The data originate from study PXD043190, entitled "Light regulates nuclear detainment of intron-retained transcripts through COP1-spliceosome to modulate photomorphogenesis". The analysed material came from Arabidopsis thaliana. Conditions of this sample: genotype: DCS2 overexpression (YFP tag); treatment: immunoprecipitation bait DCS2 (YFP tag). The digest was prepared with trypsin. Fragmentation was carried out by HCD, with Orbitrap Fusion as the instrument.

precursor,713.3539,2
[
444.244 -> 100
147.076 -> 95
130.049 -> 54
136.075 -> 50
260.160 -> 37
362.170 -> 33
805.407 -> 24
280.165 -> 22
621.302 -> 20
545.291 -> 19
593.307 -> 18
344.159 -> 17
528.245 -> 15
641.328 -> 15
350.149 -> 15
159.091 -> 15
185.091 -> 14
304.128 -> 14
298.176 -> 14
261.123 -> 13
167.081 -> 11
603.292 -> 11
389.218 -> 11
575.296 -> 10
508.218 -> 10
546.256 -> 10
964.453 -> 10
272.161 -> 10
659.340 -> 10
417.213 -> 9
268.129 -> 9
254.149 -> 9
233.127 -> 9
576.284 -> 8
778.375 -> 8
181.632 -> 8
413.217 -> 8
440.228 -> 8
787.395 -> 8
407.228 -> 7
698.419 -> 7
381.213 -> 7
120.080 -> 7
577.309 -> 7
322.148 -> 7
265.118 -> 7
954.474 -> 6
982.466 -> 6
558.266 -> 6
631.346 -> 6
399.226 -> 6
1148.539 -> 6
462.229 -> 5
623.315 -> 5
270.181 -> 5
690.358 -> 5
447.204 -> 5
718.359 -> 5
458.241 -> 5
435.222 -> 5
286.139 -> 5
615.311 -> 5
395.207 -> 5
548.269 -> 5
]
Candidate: LGTYWPYTPSIQ (99%)
Modified residues: none; Monoisotopic mass: 1424.6976 Da; Explained intensity: 79%; Bond coverage: 8 of 11; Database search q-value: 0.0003; Precursor neutral mass: 1424.693 Da; Order taken from the database: L1-T3, P9-S10
Peak identities: [(444.24, "y4"), (147.08, "y1"), (130.05, "y1-NH3"), (136.08, "Y immonium"), (260.16, "y2"), (362.17, "int. PYT"), (805.41, "y7"), (280.17, "int. PSI-H2O"), (621.30, "b5"), (545.29, "y5"), (593.31, "a5"), (344.16, "int. PYT-H2O"), (350.15, "int. YW"), (159.09, "W immonium"), (185.09, "int. PS"), (298.18, "int. PSI"), (261.12, "int. PY"), (167.08, "int. PS-H2O"), (603.29, "b5-H2O"), (508.22, "int. GTYW"), (546.26, "int. PYTPS"), (964.45, "b8-H2O"), (272.16, "b3"), (659.34, "int. PYTPSI"), (417.21, "b4-H2O"), (268.13, "int. TPS-H2O"), (254.15, "b3-H2O"), (233.13, "int. PY-CO"), (787.40, "y7-H2O"), (407.23, "a4"), (265.12, "int. TY"), (954.47, "a8"), (982.47, "b8"), (1148.54, "b10-H2O"), (690.36, "a6"), (447.20, "int. YWP"), (718.36, "b6"), (435.22, "b4"), (286.14, "int. TPS")]